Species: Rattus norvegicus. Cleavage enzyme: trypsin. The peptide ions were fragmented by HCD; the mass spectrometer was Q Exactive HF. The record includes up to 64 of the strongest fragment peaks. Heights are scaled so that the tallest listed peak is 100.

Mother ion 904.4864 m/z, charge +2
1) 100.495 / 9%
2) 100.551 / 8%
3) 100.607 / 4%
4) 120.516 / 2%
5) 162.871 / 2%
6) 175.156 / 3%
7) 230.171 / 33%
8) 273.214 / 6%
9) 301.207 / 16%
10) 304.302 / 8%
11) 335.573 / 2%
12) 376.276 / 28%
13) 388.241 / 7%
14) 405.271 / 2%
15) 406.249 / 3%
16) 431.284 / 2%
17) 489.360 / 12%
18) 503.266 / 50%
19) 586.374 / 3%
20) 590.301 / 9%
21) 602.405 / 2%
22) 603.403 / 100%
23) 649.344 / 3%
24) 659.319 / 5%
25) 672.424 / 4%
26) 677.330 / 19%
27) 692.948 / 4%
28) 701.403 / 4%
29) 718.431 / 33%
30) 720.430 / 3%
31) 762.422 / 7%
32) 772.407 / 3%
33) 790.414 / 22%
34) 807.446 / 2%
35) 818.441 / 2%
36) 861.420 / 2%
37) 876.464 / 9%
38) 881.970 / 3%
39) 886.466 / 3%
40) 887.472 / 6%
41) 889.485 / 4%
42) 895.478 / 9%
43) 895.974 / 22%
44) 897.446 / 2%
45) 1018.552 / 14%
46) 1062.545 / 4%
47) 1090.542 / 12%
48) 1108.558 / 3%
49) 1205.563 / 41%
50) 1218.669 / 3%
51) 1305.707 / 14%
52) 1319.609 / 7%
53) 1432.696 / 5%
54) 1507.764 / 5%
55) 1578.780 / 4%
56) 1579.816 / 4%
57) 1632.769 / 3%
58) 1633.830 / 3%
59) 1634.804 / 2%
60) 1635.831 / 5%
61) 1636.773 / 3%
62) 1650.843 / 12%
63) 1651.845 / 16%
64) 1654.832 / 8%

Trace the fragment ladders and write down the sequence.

Precursor at m/z 904.4864 and 2+, hence neutral mass 1806.958 Da.

y series, reading in from the C-terminus, initial value water plus a proton (19.018):
y1 376.276: +357.258 = K(+229.16)
y2 489.360: +113.084 = L/I
y3 603.403: +114.043 = N
y4 718.431: +115.028 = perhaps D
y6 1018.552: +300.121 = tentatively H + Y, or N + W, order unknown
y8 1218.669: +200.117 = tentatively L/I + S, or T + V, order unknown
y9 1305.707: +87.038 = S
y11 1507.764: +202.057 = tentatively D + S, order unknown
MH+ minus the last y ion: 300.20 = A with the terminal +229.16

b ions in order from the N-terminus, measured from a proton (1.007):
b1 301.207: +300.200 = A with the terminal +229.16
b2 388.241: +87.034 = S
b3 503.266: +115.025 = D
b4 590.301: +87.035 = S
b5 677.330: +87.029 = S
b6 790.414: +113.084 = L/I
b8 1090.542: +300.128 = tentatively H + Y, or N + W, order unknown
b9 1205.563: +115.021 = perhaps D
b10 1319.609: +114.046 = N
b11 1432.696: +113.087 = L/I
Going from the last b ion to the whole peptide (MH+ minus water): 357.26 = K(+229.16)

So far the sequence reads [TMT6plex]-ASDSSL[300.128 Da][115.021 Da]NLK[TMT6plex], with masses in place of the unread parts. Leu and Ile weigh the same, so both are written L.

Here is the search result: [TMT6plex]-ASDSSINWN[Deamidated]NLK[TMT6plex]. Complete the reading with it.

Gap 300.128 -> NW (300.122)
Gap 115.021 -> N[Deamidated] (115.027)
The peptide's calculated mass is 1806.952 Da.

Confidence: very high, 99%
Peaks accounted for: 230.171 = intact tag, 273.214 = a1, 301.207 = b1, 376.276 = y1, 388.241 = b2, 489.360 = y2, 503.266 = b3, 586.374 = y3-NH3, 590.301 = b4, 603.403 = y3, 659.319 = b5-H2O, 677.330 = b5, 701.403 = y4-NH3, 718.431 = y4, 762.422 = a6, 772.407 = b6-H2O, 790.414 = b6, 895.478 = precursor-H2O++, 895.974 = precursor-NH3++, 1018.552 = y6, 1062.545 = a8, 1090.542 = b8, 1205.563 = b9, 1218.669 = y8, 1305.707 = y9, 1319.609 = b10, 1432.696 = b11, 1507.764 = y11